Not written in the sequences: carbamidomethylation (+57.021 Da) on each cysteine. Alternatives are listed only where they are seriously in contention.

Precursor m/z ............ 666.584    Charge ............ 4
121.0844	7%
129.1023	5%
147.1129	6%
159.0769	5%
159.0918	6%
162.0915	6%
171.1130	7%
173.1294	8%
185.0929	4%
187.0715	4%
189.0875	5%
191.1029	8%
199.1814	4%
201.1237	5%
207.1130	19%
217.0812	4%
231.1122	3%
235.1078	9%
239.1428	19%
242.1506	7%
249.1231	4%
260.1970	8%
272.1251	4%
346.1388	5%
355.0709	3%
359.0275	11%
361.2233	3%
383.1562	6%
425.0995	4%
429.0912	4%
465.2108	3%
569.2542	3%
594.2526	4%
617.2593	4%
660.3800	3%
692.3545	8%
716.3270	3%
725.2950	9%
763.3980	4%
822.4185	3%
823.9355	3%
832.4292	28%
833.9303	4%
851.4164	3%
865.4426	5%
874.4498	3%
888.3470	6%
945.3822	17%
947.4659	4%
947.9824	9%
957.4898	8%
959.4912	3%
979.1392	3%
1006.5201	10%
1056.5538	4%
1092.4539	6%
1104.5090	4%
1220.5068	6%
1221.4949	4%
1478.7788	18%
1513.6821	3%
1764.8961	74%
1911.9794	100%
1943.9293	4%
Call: FSESTTVFTGQCFIDRNGKEVLK
Match probability: 0.90
Next best: nothing close
Modified residues: only the fixed ones | Elemental formula: C117H183N31O38S | Theoretical neutral mass: 2662.3061 Da | Bond coverage: 8 of 22 | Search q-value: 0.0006 | From protein: Avidin (AVD, P02701) | Taxon: Gallus gallus
Marked peaks: 1911.98 y16 | 1764.90 y15 | 832.43 y14 2+ | 207.11 a2 | 1478.78 y12 | 235.11 b2 | 947.98 y16-NH3 2+ | 173.13 internal-TV-CO | 260.20 y2 | 147.11 y1 | 346.14 b3-H2O | 201.12 internal-TV | 129.10 y1-H2O | 189.09 internal-ST | 159.08 internal-TG | 217.08 internal-SE | 1056.55 y18 2+ | 249.12 internal-FT | 231.11 internal-FT-H2O | 874.45 y15-NH3 2+

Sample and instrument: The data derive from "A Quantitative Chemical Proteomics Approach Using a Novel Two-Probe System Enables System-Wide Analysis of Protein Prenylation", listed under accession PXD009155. Species in the dataset: Homo sapiens and Mus musculus. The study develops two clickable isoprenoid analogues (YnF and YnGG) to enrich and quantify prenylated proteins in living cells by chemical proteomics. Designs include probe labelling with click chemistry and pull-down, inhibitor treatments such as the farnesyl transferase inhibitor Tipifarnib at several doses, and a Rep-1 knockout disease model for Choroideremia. Protein digestion was performed with trypsin. MS/MS acquired on Q Exactive.